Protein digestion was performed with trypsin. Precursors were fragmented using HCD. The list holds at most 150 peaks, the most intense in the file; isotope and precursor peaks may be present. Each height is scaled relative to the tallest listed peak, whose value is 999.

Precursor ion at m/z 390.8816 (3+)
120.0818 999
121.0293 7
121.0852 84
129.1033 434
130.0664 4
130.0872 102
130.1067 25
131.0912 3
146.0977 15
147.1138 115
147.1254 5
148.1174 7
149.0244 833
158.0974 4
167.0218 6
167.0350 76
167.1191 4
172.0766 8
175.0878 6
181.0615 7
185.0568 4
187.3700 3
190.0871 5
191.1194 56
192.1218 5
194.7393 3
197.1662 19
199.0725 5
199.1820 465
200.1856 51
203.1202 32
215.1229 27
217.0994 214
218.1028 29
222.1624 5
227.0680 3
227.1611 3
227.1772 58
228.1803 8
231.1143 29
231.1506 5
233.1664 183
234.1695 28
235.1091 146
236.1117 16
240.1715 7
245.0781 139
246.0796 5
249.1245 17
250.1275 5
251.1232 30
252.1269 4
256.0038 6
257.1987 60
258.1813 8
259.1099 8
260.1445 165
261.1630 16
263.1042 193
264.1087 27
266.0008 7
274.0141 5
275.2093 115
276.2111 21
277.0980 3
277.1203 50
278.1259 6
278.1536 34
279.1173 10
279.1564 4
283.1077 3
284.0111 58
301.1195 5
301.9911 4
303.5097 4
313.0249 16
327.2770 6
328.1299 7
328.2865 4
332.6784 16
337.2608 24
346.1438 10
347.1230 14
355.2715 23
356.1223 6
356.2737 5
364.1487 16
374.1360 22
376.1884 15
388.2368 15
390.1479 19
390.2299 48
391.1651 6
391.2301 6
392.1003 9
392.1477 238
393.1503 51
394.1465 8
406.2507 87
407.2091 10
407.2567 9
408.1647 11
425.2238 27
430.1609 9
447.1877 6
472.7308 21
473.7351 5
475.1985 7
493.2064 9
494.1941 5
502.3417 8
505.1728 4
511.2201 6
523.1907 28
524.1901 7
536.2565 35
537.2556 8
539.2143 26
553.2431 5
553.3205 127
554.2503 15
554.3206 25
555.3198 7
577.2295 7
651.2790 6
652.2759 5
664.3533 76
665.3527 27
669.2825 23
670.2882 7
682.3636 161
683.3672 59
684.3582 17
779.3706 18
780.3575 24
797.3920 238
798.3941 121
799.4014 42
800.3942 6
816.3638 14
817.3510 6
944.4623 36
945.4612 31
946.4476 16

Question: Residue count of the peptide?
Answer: Number of residues: 9.

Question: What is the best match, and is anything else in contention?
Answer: LLFDQ(deam)FMKK (prob. 0.99)

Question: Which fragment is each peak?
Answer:
- immonium F, 120.0818
- immonium F isotope, 121.0852
- y1-H2O, 129.1033
- y1-NH3, 130.0872
- y1-H2O isotope, 130.1067
- y1-NH3 isotope, 131.0912
- y1, 147.1138
- y1 isotope, 148.1174
- a2, 199.1820
- a2 isotope, 200.1856
- b2, 227.1772
- b2 isotope, 228.1803
- int(LF-CO), 233.1664
- int(LF-CO) isotope, 234.1695
- int(FD-CO), 235.1091
- int(FD-CO) isotope, 236.1117
- int(DQ(deam)), 245.0781
- int(DQ(deam)) isotope, 246.0796
- int(Q(deam)F-CO), 249.1245
- int(Q(deam)F-CO) isotope, 250.1275
- int(FM-CO), 251.1232
- int(FM-CO) isotope, 252.1269
- y2-H2O, 257.1987
- y2-NH3, 258.1813
- int(MK), 260.1445
- int(LF), 261.1630
- int(FD), 263.1042
- int(FD) isotope, 264.1087
- y2, 275.2093
- y2 isotope, 276.2111
- int(Q(deam)F), 277.1203
- int(Q(deam)F) isotope, 278.1259
- int(FM), 279.1173
- int(LFD), 376.1884
- int(FDQ(deam)), 392.1477
- int(FDQ(deam)) isotope, 393.1503
- y3, 406.2507
- y3 isotope, 407.2567
- int(Q(deam)FM), 408.1647
- y7++, 472.7308
- int(DQ(deam)FM), 523.1907
- int(DQ(deam)FM) isotope, 524.1901
- int(Q(deam)FMK), 536.2565
- int(Q(deam)FMK) isotope, 537.2556
- int(FDQ(deam)F), 539.2143
- y4, 553.3205
- y4 isotope, 554.3206
- y4 2nd isotope, 555.3198
- y5, 682.3636
- y5 isotope, 683.3672
- y6-NH3, 780.3575
- y6, 797.3920
- y6 isotope, 798.3941
- y6 2nd isotope, 799.4014
- y7, 944.4623
- y7 isotope, 945.4612

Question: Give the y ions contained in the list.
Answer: y1, y2, y3, y4, y5, y6 and y7.

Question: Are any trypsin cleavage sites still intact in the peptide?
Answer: 1, on the C-terminal side of K8.

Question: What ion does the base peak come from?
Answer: The peak at m/z 120.0818 is assigned to immonium F, which represents the immonium ion of phenylalanine.

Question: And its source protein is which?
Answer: Acyl-coenzyme A thioesterase THEM4 (THEM4, Q5T1C6), residues 59 to 67.